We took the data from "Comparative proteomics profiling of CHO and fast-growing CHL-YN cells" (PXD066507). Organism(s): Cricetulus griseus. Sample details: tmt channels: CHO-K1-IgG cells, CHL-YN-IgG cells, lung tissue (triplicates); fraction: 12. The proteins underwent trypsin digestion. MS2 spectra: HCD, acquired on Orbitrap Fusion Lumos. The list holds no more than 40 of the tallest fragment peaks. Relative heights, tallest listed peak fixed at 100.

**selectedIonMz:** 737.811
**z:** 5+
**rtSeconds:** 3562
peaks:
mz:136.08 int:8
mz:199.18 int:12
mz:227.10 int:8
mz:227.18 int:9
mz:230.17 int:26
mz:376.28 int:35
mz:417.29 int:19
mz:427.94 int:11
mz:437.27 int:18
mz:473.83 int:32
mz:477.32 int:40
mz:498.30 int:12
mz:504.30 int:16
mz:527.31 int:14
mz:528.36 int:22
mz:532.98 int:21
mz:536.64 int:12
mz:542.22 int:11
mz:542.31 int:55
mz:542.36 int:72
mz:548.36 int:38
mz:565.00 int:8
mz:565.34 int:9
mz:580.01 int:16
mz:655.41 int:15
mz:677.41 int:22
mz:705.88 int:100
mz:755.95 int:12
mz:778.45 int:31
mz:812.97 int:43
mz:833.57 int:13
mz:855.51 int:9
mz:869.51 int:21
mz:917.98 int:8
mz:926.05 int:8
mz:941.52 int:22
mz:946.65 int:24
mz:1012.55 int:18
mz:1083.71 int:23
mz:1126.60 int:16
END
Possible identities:
1. (+229.16)-K(+229.16)FVIHPESNNLIIIETDHNAYTEATK(+229.16), probability 99%
Mods: a TMT 6/10/11-plex tag on the N-terminus, a TMT 6/10/11-plex tag on K1 and a TMT 6/10/11-plex tag on K26 | Chemical formula: C158[13C]12H269N38[15N]3O49 | Theoretical neutral mass: 3684.0131 Da | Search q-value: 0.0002 | Organism: Cricetulus griseus | Observed mass: 3684.019 Da | Stretches of unproven order: K1-V3, P6-E7, S8-N9, I13-H18
Fragment matches:
imm. Y 136.08
internal-LI-CO 199.18
internal-PE 227.10
internal-LI 227.18
intact tag 230.17
y1 376.28
b3++ 417.29
b7+++ 437.27
b4++ 473.83
y2 477.32
b9+++ 504.30
internal-PESNN 542.22
b10+++ 542.31
b5++ 542.36
y3 548.36
b11+++ 580.01
b7++ 655.41
y4 677.41
b9++ 755.95
y5 778.45
b10++ 812.97
b3 833.57
b11++ 869.51
y14++ 917.98
b12++ 926.05
y6 941.52
b4 946.65
y7 1012.55
b5 1083.71
y8 1126.60